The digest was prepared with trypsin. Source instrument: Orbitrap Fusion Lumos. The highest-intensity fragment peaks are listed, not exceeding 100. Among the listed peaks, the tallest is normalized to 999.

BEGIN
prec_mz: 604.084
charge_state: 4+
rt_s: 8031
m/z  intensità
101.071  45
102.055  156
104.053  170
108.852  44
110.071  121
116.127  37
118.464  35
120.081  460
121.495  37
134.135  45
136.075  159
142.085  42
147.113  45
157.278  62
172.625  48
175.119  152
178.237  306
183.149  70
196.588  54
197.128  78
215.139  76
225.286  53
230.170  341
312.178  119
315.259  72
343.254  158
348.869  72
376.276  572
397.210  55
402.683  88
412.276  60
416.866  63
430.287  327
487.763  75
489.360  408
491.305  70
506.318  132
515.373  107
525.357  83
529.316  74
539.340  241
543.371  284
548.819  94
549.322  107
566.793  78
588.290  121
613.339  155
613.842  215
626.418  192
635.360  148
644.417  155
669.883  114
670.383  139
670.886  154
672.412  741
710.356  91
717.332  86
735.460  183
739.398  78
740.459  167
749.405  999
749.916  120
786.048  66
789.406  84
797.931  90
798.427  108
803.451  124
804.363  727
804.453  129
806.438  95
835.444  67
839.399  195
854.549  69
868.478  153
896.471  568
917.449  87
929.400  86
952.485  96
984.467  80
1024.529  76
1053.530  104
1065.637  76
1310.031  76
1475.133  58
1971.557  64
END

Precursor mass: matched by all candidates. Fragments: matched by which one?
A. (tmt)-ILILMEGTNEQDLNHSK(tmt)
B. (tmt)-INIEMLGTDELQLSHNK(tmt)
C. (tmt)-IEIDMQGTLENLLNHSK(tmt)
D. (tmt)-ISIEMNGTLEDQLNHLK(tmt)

Which one? D, (tmt)-ISIEMNGTLEDQLNHLK(tmt).

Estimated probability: 99%
Peak annotations:
m/z 101.071: imm(Q)
m/z 102.055: imm(E)
m/z 104.053: imm(M)
m/z 110.071: imm(H)
m/z 230.170: whole tag
m/z 315.259: a1
m/z 343.254: b1
m/z 376.276: y1
m/z 412.276: b2-H2O
m/z 430.287: b2
m/z 489.360: y2
m/z 491.305: y6²⁺
m/z 515.373: a3
m/z 525.357: b3-H2O
m/z 543.371: b3
m/z 548.819: y7²⁺
m/z 549.322: y7²⁺ isotope
m/z 613.339: y8²⁺
m/z 613.842: y8²⁺ isotope
m/z 626.418: y3
m/z 644.417: a4
m/z 669.883: y9²⁺
m/z 670.383: y9²⁺ isotope
m/z 670.886: y9²⁺ 2nd isotope
m/z 672.412: b4
m/z 740.459: y4
m/z 803.451: b5
m/z 804.453: b5 isotope
Probable second peptide in the scan: (tmt)-LYENFISEFEHR/3 at m/z 604.98, with y1 175.119, y2 312.178, b2 506.318, y4 588.290, b3 635.360, y5 717.332, b4 749.405, y6 804.363, b5 896.471, y7 917.449